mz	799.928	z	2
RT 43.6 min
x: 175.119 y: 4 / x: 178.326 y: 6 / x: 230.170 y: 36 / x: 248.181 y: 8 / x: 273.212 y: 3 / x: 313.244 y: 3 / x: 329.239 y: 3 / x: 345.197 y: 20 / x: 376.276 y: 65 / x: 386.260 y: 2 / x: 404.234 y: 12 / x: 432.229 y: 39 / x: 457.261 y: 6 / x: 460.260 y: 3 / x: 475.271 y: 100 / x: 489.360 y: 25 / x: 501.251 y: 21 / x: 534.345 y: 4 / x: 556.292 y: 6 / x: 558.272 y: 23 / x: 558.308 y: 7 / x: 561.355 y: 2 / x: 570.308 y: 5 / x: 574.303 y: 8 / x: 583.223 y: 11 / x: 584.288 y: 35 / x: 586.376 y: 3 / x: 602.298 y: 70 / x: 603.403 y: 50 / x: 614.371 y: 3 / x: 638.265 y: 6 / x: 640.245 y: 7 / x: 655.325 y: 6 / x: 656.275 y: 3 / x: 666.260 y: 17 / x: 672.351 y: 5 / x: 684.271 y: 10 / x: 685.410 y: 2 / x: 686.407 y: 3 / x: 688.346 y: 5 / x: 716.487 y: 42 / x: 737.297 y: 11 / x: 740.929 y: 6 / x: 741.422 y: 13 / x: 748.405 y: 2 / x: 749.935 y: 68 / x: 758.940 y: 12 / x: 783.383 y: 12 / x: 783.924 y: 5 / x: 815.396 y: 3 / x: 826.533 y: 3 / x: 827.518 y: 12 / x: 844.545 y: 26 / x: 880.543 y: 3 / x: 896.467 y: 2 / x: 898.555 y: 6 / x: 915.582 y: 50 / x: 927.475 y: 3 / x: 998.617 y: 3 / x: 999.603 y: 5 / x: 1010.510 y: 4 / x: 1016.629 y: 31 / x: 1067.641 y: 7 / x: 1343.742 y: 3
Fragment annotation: cleaved tag (230.170), b1 (345.197), y1 (376.276), a2 (404.234), b2 (432.229), y2 (489.360), b3 (583.223), y3-NH3 (586.376), y3 (603.403), a4 (656.275), b4-H2O (666.260), b4 (684.271), y4 (716.487), b5-H2O (737.297), y5-NH3 (827.518), y5 (844.545), y6-NH3 (898.555), y6 (915.582), y7-H2O (998.617), y7-NH3 (999.603), y7 (1016.629)
Putative peptide: [TMT6plex]-DSC[Trioxidation]TAQLNIK[TMT6plex] [probable]
Molecular formula: C60[13C]8H117N15[15N]2O24S
Matched intensity: 49%
Measured neutral mass: 1597.841 Da

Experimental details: Sample organism: Mus musculus. Sample details: strain: C57BL/6J; material: quadriceps muscle; extract: TiO2 phosphopeptide enrichment (acetyl-lysine flow-through); sex: male; mixed groups: young, aged, aged + Corylin, pooled reference. Protease: trypsin. For these measurements the instrument was Orbitrap Fusion Lumos.